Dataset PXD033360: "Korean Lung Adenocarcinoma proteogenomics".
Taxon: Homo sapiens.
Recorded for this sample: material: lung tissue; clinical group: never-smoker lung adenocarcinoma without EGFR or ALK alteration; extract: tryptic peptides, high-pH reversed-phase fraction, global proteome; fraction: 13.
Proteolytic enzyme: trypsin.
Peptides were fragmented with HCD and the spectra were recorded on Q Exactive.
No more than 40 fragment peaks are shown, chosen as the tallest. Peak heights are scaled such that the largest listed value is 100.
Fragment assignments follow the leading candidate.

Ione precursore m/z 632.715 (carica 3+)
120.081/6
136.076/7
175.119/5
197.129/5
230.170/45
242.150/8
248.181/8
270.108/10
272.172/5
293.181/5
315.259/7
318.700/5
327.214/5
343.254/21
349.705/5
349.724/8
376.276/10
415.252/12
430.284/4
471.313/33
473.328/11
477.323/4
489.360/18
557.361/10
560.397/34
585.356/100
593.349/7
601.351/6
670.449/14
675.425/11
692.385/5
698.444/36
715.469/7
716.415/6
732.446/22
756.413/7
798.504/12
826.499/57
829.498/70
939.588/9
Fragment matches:
m/z 489.360: y2 +K[TMT6plex]L
m/z 560.397: y3 +A
m/z 675.425: y4 +N[Deamidated]
m/z 732.446: y5 +G
m/z 829.498: y6 +P
m/z 415.252: y6 2+
m/z 343.254: b1 +[TMT6plex]-L
m/z 471.313: b2 +Q
m/z 585.356: b3 +N
m/z 698.444: b4 +L
m/z 826.499: b5 +Q
m/z 939.588: b6 +L
m/z 315.259: a1
m/z 557.361: a3
m/z 670.449: a4
m/z 798.504: a5
m/z 242.150: LQ internal
m/z 270.108: PGN[Deamidated] internal
m/z 601.351: GN[Deamidated]AK[TMT6plex] internal
m/z 230.170: intact tag
Ranking:
- [TMT6plex]-LQNLQLQPGN[Deamidated]AK[TMT6plex]L - very high, 99%
Share of listed intensity explained: 81%; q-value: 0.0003; Source protein: Sterol carrier protein 2 (SCP2, P22307); Residues: 535-547; Organism: Homo sapiens; Observed mass: 1895.123 Da; Stretches of unproven order: K12-L13